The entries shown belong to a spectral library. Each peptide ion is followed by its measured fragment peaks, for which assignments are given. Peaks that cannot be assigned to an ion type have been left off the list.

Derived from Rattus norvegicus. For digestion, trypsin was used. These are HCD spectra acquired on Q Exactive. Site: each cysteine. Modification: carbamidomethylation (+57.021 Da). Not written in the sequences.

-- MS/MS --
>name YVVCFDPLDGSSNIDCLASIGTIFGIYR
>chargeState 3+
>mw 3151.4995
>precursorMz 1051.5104
| MZ | Intensity | Annotation |
| ----- | ----- | ----- |
| 173.129 | 3 | internal SI-CO |
| 175.119 | 8 | y1 |
| 201.124 | 3 | internal SI |
| 235.145 | 12 | a2 |
| 246.128 | 3 | internal CL-CO |
| 260.106 | 8 | internal VC |
| 263.139 | 24 | b2 |
| 274.123 | 3 | internal CL |
| 276.065 | 8 | internal DC |
| 321.156 | 4 | y2-NH3 |
| 326.172 | 3 | internal DPL |
| 338.182 | 17 | y2 |
| 345.160 | 3 | internal CLA |
| 362.207 | 8 | b3 |
| 389.148 | 6 | internal IDC |
| 423.130 | 12 | internal CFD |
| 451.267 | 3 | y3 |
| 508.288 | 20 | y4 |
| 655.356 | 33 | y5 |
| 669.307 | 6 | b5 |
| 768.442 | 10 | y6 |
| 784.337 | 25 | b6 |
| 869.488 | 25 | y7 |
| 881.394 | 3 | b7 |
| 908.502 | 6 | y8-H2O |
| 909.493 | 3 | y8-NH3 |
| 926.509 | 100 | y8 |
| 994.466 | 11 | b8 |
| 1039.590 | 22 | y9 |
| 1108.613 | 5 | y10-H2O |
| 1126.623 | 42 | y10 |
| 1179.645 | 5 | y11-H2O |
| 1197.661 | 31 | y11 |
| 1253.541 | 6 | b11 |
| 1310.759 | 6 | y12 |
| 1454.614 | 6 | b13 |
| 1470.767 | 5 | y13 |
| 1567.710 | 7 | b14 |
| 1585.811 | 9 | y14 |
| 1682.723 | 4 | b15 |
Posterior probability: 99%

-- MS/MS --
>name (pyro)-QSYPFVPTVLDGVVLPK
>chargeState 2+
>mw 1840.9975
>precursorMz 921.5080
| MZ | Intensity | Annotation |
| ----- | ----- | ----- |
| 147.113 | 2 | y1 |
| 217.134 | 64 | internal PF-CO |
| 226.156 | 2 | y2-H2O |
| 244.166 | 17 | y2 |
| 245.128 | 39 | internal PF |
| 280.166 | 4 | internal VPT-H2O |
| 298.175 | 5 | internal VPT |
| 344.196 | 14 | internal PFV |
| 357.249 | 5 | y3 |
| 362.130 | 2 | b3 |
| 411.259 | 6 | internal PTVL |
| 431.190 | 9 | a4 |
| 441.179 | 2 | b4-H2O |
| 456.314 | 5 | y4 |
| 459.187 | 59 | b4 |
| 526.287 | 8 | internal PTVLD |
| 578.261 | 33 | a5 |
| 606.257 | 29 | b5 |
| 612.407 | 12 | y6 |
| 677.332 | 4 | a6 |
| 705.323 | 5 | b6 |
| 727.435 | 4 | y7 |
| 840.518 | 6 | y8 |
| 939.590 | 2 | y9 |
| 1137.686 | 100 | y11 |
| 1236.745 | 6 | y12 |
Posterior probability: 99%

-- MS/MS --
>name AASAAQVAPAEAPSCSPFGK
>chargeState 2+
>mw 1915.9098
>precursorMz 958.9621
| MZ | Intensity | Annotation |
| ----- | ----- | ----- |
| 143.081 | 4 | b2 |
| 159.077 | 4 | internal AS |
| 169.097 | 5 | internal AP |
| 200.103 | 8 | internal AQ |
| 200.140 | 4 | internal QV-CO |
| 204.133 | 4 | y2 |
| 212.104 | 10 | b3-H2O |
| 228.135 | 5 | internal QV |
| 230.113 | 9 | b3 |
| 271.140 | 6 | internal AAQ |
| 283.139 | 17 | b4-H2O |
| 299.171 | 6 | internal AQV |
| 301.151 | 14 | b4 |
| 344.191 | 6 | a5 |
| 354.178 | 10 | b5-H2O |
| 358.170 | 6 | internal SAAQ |
| 369.177 | 8 | internal APAE |
| 370.209 | 5 | internal AAQV |
| 372.188 | 14 | b5 |
| 448.256 | 14 | y4 |
| 482.233 | 4 | b6-H2O |
| 500.248 | 14 | b6 |
| 535.287 | 4 | y5 |
| 581.302 | 11 | b7-H2O |
| 599.314 | 21 | b7 |
| 652.337 | 7 | b8-H2O |
| 670.348 | 10 | b8 |
| 879.401 | 44 | y8 |
| 950.442 | 19 | y9 |
| 1247.573 | 100 | y12 |
| 1318.607 | 62 | y13 |
| 1417.670 | 17 | y14 |
| 1616.769 | 4 | y16 |
Posterior probability: 99%

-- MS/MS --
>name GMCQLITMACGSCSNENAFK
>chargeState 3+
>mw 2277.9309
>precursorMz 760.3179
| MZ | Intensity | Annotation |
| ----- | ----- | ----- |
| 147.113 | 42 | y1 |
| 161.075 | 20 | a2 |
| 189.069 | 14 | b2 |
| 289.096 | 56 | internal ACG |
| 294.182 | 28 | y2 |
| 305.092 | 11 | internal CGS |
| 349.100 | 22 | b3 |
| 365.217 | 18 | y3 |
| 402.180 | 21 | internal CQL |
| 479.261 | 18 | y4 |
| 573.223 | 24 | b5-NH3 |
| 590.238 | 37 | b5 |
| 608.302 | 11 | y5 |
| 637.247 | 15 | y11²⁺ |
| 722.343 | 27 | y6 |
| 786.372 | 15 | b7-H2O |
| 809.376 | 46 | y7 |
| 969.404 | 49 | y8 |
| 1056.443 | 24 | y9 |
| 1096.449 | 15 | y10-NH3 |
| 1113.459 | 100 | y10 |
| 1273.493 | 50 | y11 |
| 1344.525 | 40 | y12 |
Posterior probability: 99%